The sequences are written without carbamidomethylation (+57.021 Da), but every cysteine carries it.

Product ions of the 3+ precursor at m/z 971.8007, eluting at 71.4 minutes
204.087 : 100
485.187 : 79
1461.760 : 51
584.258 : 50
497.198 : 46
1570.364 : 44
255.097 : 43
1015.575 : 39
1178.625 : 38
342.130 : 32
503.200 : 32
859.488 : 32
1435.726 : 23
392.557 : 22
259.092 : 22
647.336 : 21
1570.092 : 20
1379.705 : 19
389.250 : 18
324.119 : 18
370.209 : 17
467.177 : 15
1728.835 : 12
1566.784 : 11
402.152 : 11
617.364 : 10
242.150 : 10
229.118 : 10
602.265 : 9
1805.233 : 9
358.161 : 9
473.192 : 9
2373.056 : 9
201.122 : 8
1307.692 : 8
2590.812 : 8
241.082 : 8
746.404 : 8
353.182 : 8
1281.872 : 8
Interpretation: [+42.0106]-TEETVVEEINYEEQYGVLVEENKK
Chance of being right: 90%
Runners-up: none in contention
Mods: acetylation on the N-terminus
Calculated mass: 2912.3815 Da
Intensity explained: 45%
Cleavages seen: 9 of 23
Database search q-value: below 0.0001
Taxon: Schistosoma mansoni
Residues whose order the peaks leave open: T1-E3, V6-E12, E13-Y15, G16-V17, N22-K24
Explained peaks:
- 389.250: y3
- 647.336: y5
- 746.404: y6
- 859.488: y7
- 1015.575: y9
- 1435.726: y12
- 402.152: b3
- 503.200: b4
- 602.265: b5
- 255.097: b2-18
- 485.187: b4-18
- 584.258: b5-18
- 201.122: internal TV
- 229.118: internal VE
- 241.082: internal EE-18
- 259.092: internal EE
- 358.161: internal VEE

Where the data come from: Sampled organism(s): Schistosoma mansoni. Conditions of this sample: material: esophageal fragment; time: adult, 45 days after mouse infection. Peptides were produced with trypsin as the protease.